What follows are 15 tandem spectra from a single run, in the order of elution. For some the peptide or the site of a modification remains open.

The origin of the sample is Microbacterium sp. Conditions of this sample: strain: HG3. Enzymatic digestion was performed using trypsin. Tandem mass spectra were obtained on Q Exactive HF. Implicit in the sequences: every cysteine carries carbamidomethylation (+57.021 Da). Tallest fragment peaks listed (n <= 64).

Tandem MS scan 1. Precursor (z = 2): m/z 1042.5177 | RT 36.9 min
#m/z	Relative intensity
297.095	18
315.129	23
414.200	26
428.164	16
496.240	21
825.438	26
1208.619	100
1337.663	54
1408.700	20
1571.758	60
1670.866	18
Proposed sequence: QADVVYAEPTNAPPHGYVR
Assignment confidence: 90%
Alternative assignments: none
Modified residues: none; Monoisotopic mass: 2083.0123 Da; Order not shown by the fragments: Q1-D3, P9-A12, P13-R19
Identified fragments: 315.129 = b3; 414.200 = b4; 496.240 = b5-NH3; 825.438 = y7; 1208.619 = y11; 1337.663 = y12; 1408.700 = y13; 1571.758 = y14

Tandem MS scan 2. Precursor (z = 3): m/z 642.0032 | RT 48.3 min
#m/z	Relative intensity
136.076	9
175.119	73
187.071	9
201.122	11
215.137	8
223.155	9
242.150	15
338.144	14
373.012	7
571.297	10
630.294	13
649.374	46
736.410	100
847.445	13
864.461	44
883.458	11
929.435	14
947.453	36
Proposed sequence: ESM(ox)KGVLADIQSGAFAKR
Assignment confidence: 90%
Alternative assignments: none
Modified residues: oxidation on M3; Monoisotopic mass: 1922.9884 Da; Order not shown by the fragments: E1-D9, G13-K17
Identified fragments: 175.119 = y1; 187.071 = AD internal; 242.150 = IQ internal; 630.294 = b6-H2O; 649.374 = y6; 736.410 = y7; 847.445 = y8-NH3; 864.461 = y8; 929.435 = b9-H2O; 947.453 = b9

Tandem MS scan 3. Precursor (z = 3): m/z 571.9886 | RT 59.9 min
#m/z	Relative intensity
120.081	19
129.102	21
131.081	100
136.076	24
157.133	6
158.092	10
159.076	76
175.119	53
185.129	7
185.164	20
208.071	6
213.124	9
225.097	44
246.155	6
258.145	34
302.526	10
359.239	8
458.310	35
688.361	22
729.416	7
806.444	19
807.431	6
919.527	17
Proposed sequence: SAVIVRGETIDDVLAR
Assignment confidence: 90%
Alternative assignments: none
Modified residues: none; Monoisotopic mass: 1712.9421 Da; Order not shown by the fragments: S1-A2, I4-I10
Identified fragments: 131.081 = a2; 157.133 = LA-CO internal; 158.092 = y1-NH3; 159.076 = b2; 175.119 = y1; 185.129 = LA internal; 246.155 = y2; 258.145 = b3; 359.239 = y3; 458.310 = y4; 688.361 = y6

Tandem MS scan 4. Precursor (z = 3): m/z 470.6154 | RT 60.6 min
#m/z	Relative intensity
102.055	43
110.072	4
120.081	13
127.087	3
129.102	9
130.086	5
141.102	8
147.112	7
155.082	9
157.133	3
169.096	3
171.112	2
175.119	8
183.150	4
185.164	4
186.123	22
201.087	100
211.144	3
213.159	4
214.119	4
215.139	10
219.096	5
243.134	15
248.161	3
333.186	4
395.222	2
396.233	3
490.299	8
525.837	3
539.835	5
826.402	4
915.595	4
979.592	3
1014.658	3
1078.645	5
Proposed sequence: RRPM(ox)IVPLVIEA
Assignment confidence: 90%
Alternative assignments: none
Modified residues: oxidation on M4; Monoisotopic mass: 1408.8224 Da; Order not shown by the fragments: R1-L8, E11-A12
Identified fragments: 102.055 = imm(E); 201.087 = y2-H2O; 219.096 = y2; 490.299 = b8++; 539.835 = b9++; 915.595 = b8-CH4SO; 979.592 = b8; 1014.658 = b9-CH4SO; 1078.645 = b9

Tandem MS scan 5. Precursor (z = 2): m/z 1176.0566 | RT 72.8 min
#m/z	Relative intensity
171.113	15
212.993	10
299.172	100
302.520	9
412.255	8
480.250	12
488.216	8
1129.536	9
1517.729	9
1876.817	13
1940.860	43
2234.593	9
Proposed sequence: VAQLPDFGAGAMSGPDGGSGVSVM(ox)K
Assignment confidence: 55%
Alternative assignments: none
Identified fragments: 171.113 = b2; 299.172 = b3; 412.255 = b4; 480.250 = y4; 488.216 = PDFGA internal; 1940.860 = b22-H2O

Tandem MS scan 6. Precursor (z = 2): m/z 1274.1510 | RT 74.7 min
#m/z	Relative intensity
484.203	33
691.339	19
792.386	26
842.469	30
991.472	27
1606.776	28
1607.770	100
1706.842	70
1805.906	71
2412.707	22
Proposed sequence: IDDGTLKVVSGQTEIAQTATEGWK
Assignment confidence: 60%
Alternative assignments: none
Identified fragments: 484.203 = b5-H2O; 691.339 = y6; 792.386 = y7; 842.469 = b8; 991.472 = y9; 1606.776 = y15

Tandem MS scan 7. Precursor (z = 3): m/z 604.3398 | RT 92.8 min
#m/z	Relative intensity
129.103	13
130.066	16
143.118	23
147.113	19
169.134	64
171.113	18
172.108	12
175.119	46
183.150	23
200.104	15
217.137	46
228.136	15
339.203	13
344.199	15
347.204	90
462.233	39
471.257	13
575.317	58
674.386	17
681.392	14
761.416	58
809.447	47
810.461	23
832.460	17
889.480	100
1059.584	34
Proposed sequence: QALSAPIAGLGASVLDATR
Assignment confidence: 99%
Alternative assignments: none
Modified residues: none; Monoisotopic mass: 1809.9949 Da; Order not shown by the fragments: Q1-A2, L3-A5, P6-I7, A17-T18
Identified fragments: 143.118 = GL-CO internal; 171.113 = GL internal; 172.108 = a2; 175.119 = y1; 200.104 = b2; 228.136 = GLG internal; 339.203 = PIAG internal; 347.204 = y3; 462.233 = y4; 471.257 = b5; 575.317 = y5; 674.386 = y6; 681.392 = b7; 761.416 = y7; 809.447 = b9; 832.460 = y8; 889.480 = y9; 1059.584 = y11

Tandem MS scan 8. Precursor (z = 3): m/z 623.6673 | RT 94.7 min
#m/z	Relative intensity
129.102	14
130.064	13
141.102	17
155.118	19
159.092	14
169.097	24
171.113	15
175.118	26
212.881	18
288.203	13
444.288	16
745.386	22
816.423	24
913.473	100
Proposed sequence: VMDADVLLVPAGEDGVLR
Assignment confidence: 90%
Alternative assignments: none
Modified residues: none; Monoisotopic mass: 1867.9713 Da; Order not shown by the fragments: V1-V9, G12-D14, G15-V16
Identified fragments: 141.102 = PA-CO internal; 169.097 = PA internal; 175.118 = y1; 288.203 = y2; 444.288 = y4; 745.386 = y7; 816.423 = y8; 913.473 = y9

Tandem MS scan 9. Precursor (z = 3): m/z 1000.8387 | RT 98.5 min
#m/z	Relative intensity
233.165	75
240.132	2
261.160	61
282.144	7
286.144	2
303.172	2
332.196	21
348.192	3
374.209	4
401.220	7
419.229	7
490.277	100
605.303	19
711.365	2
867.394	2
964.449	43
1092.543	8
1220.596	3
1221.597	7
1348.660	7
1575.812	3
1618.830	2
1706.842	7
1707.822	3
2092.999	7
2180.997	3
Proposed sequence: FLASPTTGSATLFMNLQQKPFDDPAFR
Assignment confidence: 90%
Alternative assignments: none
Modified residues: none; Monoisotopic mass: 2999.4851 Da; Order not shown by the fragments: F1-L2, P5-F13, M14-L16, F21-D22, P24-R27
Identified fragments: 233.165 = a2; 261.160 = b2; 332.196 = b3; 401.220 = b4-H2O; 419.229 = b4; 490.277 = y4; 605.303 = y5; 867.394 = y7; 964.449 = y8; 1092.543 = y9; 1220.596 = y10; 1348.660 = y11; 1706.842 = y14

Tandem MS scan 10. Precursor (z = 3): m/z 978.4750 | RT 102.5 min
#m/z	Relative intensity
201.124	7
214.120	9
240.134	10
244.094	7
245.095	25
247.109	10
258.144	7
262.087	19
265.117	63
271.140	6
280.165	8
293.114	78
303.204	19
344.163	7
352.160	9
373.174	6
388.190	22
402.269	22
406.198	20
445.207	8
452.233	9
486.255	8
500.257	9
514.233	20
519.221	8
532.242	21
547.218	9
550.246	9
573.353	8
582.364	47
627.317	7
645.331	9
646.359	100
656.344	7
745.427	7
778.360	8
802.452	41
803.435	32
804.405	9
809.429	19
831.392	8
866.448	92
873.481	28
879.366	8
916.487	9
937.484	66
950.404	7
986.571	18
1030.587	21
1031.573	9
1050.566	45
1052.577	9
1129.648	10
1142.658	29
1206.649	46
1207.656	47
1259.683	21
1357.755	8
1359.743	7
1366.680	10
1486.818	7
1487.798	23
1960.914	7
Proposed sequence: EYIGSIDAGFQDAM(ox)NVGVLAGYPM(ox)VGVK
Assignment confidence: 90%
Alternative assignments: none
Modified residues: oxidation on M14 and oxidation on M24; Monoisotopic mass: 2932.3987 Da; Order not shown by the fragments: E1-Y2, G4-S5, I6-D7, A8-V16, G17-V18, P23-M24, G26-K28
Identified fragments: 201.124 = SI internal; 214.120 = NV internal; 240.134 = IGS-H2O internal; 244.094 = QD internal; 245.095 = PM(ox) internal; 247.109 = M(ox)V internal; 258.144 = IGS internal; 262.087 = M(ox)N internal; 265.117 = a2; 271.140 = NVG internal; 293.114 = b2; 303.204 = y3; 344.163 = PM(ox)V internal; 373.174 = GSID internal; 388.190 = b3-H2O; 402.269 = y4; 406.198 = b3; 445.207 = b4-H2O; 500.257 = PM(ox)VGV internal; 532.242 = b5-H2O; 550.246 = b5; 582.364 = y6-CH4SO; 645.331 = b6-H2O; 646.359 = y6; 745.427 = y7-CH4SO; 778.360 = b7; 802.452 = y8-CH4SO; 809.429 = y7; 831.392 = b8-H2O; 866.448 = y8; 873.481 = y9-CH4SO; 937.484 = y9; 986.571 = y10-CH4SO; 1050.566 = y10; 1142.658 = y12-CH4SO; 1206.649 = y12; 1207.656 = y12 iso1

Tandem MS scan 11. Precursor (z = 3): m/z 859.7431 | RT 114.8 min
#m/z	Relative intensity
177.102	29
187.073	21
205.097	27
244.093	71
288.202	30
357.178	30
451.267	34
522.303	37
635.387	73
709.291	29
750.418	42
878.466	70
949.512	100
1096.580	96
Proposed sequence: YGGNAM(ox)VSEELQDAFAQDIAYLR
Assignment confidence: 90%
Alternative assignments: none
Modified residues: oxidation on M6; Monoisotopic mass: 2576.1853 Da; Order not shown by the fragments: Y1-V7, S8-A14, L22-R23
Identified fragments: 187.073 = DA internal; 244.093 = QD internal; 288.202 = y2; 357.178 = LQD internal; 451.267 = y3; 522.303 = y4; 635.387 = y5; 709.291 = b7; 750.418 = y6; 878.466 = y7; 949.512 = y8; 1096.580 = y9

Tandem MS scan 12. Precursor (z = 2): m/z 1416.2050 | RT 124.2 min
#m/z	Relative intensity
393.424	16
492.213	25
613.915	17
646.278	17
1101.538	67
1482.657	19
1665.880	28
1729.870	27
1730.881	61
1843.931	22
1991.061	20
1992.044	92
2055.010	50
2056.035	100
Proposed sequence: IADAYAATPDLPVLM(ox)TAPYFAEAFTR
Assignment confidence: 60%
Alternative assignments: none
Identified fragments: 1101.538 = y9; 1729.870 = y15; 1730.881 = b17; 2055.010 = y18

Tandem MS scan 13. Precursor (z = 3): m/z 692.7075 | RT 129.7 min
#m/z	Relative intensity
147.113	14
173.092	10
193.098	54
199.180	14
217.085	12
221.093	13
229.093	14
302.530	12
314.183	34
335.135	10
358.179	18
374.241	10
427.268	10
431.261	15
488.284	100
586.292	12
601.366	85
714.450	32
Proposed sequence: GYNPIM(ox)IDLSELLLGGGGIK
Assignment confidence: 90%
Alternative assignments: none
Modified residues: oxidation on M6; Monoisotopic mass: 2075.0973 Da; Order not shown by the fragments: G1-Y2, P4-L12, G17-I19
Identified fragments: 147.113 = y1; 193.098 = a2; 221.093 = b2; 229.093 = GGGG internal; 335.135 = b3; 358.179 = PIM(ox) internal; 374.241 = y4; 431.261 = y5; 488.284 = y6; 586.292 = PIM(ox)ID internal; 601.366 = y7; 714.450 = y8

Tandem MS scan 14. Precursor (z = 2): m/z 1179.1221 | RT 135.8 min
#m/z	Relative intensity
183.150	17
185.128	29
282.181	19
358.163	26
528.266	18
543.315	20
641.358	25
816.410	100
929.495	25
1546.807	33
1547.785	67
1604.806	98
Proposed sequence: AILEDVLGPIMFEIPSAEDVAK
Assignment confidence: 60%
Alternative assignments: none
Identified fragments: 185.128 = b2; 358.163 = LED internal; 641.358 = b6; 816.410 = y8; 929.495 = y9; 1546.807 = y14

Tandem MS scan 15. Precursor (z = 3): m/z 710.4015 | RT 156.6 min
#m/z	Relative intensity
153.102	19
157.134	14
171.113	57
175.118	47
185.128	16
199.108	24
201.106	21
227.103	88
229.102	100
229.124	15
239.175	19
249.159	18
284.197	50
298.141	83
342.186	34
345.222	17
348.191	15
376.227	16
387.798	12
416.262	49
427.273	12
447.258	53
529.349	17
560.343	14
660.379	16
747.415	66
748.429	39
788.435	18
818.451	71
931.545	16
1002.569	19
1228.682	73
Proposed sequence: VAIYLPMIPEAIASMLAVAR
Assignment confidence: 75%
Alternative assignments: VALYLPMIPEAIASMLAVAR (confidence 25%)
Identified fragments, taking the likeliest candidate: 153.102 = b2-H2O; 157.134 = AI-CO internal; 171.113 = b2; 175.118 = y1; 185.128 = AI internal; 199.108 = PE-CO internal; 201.106 = PM-CO internal; 227.103 = PE internal; 229.102 = PM internal; 284.197 = b3; 298.141 = PEA internal; 345.222 = y3; 348.191 = AIY internal; 416.262 = y4; 447.258 = b4; 529.349 = y5; 560.343 = b5; 660.379 = y6; 747.415 = y7; 788.435 = b7; 818.451 = y8; 931.545 = y9; 1002.569 = y10; 1228.682 = y12